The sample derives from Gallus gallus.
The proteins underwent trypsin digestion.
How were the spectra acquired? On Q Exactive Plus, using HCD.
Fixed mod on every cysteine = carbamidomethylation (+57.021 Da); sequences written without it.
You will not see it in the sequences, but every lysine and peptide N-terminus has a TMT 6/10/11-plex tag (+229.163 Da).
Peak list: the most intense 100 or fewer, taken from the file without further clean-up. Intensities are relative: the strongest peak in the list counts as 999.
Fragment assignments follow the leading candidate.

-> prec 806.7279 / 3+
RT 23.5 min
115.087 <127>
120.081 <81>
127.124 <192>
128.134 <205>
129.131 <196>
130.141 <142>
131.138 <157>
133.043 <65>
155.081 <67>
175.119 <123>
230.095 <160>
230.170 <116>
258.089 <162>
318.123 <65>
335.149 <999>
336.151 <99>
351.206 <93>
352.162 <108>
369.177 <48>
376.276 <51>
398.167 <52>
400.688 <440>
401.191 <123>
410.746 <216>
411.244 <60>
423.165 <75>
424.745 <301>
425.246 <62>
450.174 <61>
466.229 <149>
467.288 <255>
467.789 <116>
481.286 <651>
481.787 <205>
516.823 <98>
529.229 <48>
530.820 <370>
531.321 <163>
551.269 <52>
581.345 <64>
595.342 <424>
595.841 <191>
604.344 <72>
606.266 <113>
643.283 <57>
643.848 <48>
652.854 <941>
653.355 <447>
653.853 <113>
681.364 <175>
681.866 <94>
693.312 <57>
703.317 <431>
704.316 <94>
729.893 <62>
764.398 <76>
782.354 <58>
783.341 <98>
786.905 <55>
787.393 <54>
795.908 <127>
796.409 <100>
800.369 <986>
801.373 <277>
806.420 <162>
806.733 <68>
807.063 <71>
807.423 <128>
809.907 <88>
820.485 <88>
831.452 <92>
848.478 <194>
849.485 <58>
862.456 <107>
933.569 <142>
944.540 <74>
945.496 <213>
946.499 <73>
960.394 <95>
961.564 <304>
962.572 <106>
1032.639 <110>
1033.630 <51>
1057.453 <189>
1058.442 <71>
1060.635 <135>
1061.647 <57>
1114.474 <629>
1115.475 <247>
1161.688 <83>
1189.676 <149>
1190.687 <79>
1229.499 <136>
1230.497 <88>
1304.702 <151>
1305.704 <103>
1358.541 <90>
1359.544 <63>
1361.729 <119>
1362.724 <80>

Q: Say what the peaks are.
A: 175.119 -> y1 +R, 335.149 -> y2 +C, 450.174 -> y3 +D, 606.266 -> y5 +GV, 703.317 -> y6 +P, 352.162 -> y6^2, 800.369 -> y7 +P, 400.688 -> y7^2, 960.394 -> y8 +C, 1057.453 -> y9 +P, 529.229 -> y9^2, 1114.474 -> y10 +G, 1229.499 -> y11 +D, 1358.541 -> y12 +E, 351.206 -> b4^2, 848.478 -> b5 +F, 424.745 -> b5^2, 961.564 -> b6 +L, 481.286 -> b6^2, 1060.635 -> b7 +V, 530.820 -> b7^2, 1189.676 -> b8 +E, 595.342 -> b8^2, 1304.702 -> b9 +D, 652.854 -> b9^2, 1361.729 -> b10 +G, 681.364 -> b10^2, 729.893 -> b11^2 +P, 809.907 -> b12^2 +C, 318.123 -> y2-17, 782.354 -> y7-18, 783.341 -> y7-17, 831.452 -> b5-17, 944.540 -> b6-17, 643.848 -> b9-18^2, 820.485 -> a5, 933.569 -> a6, 1032.639 -> a7, 155.081 -> int(GP), 230.095 -> int(PC-28), 258.089 -> int(PC), 369.177 -> int(PGVD), 466.229 -> int(PPGVD), 120.081 -> immonium F, 133.043 -> immonium C(cam), 230.170 -> tag ion, 127.124 -> reporter, 128.134 -> reporter, 129.131 -> reporter, 130.141 -> reporter, 131.138 -> reporter, 336.151 -> y2 M+1, 401.191 -> y7^2 M+1, 425.246 -> b5^2 M+1, 481.787 -> b6^2 M+1, 531.321 -> b7^2 M+1, 595.841 -> b8^2 M+1, 653.355 -> b9^2 M+1, 653.853 -> b9^2 M+2, 681.866 -> b10^2 M+1, 704.316 -> y6 M+1, 801.373 -> y7 M+1, 849.485 -> b5 M+1, 962.572 -> b6 M+1, 1061.647 -> b7 M+1, 1115.475 -> y10 M+1, 1190.687 -> b8 M+1, 1230.497 -> y11 M+1, 1305.704 -> b9 M+1, 1359.544 -> y12 M+1, 1362.724 -> b10 M+1

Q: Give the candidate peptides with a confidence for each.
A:
  REVSFLVEDGPCPPGVDCR | near certain, 99%

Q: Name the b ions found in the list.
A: b4, b5, b6, b7, b8, b9, b10, b11 and b12.

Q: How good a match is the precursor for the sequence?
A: The calculated value is m/z 806.7296, and the resulting error is -2.1 ppm.

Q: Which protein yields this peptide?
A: Cathelicidin-B1 (CATHB1, Q5F378), residues 161 to 179 (other genes whose proteins hold it: 1).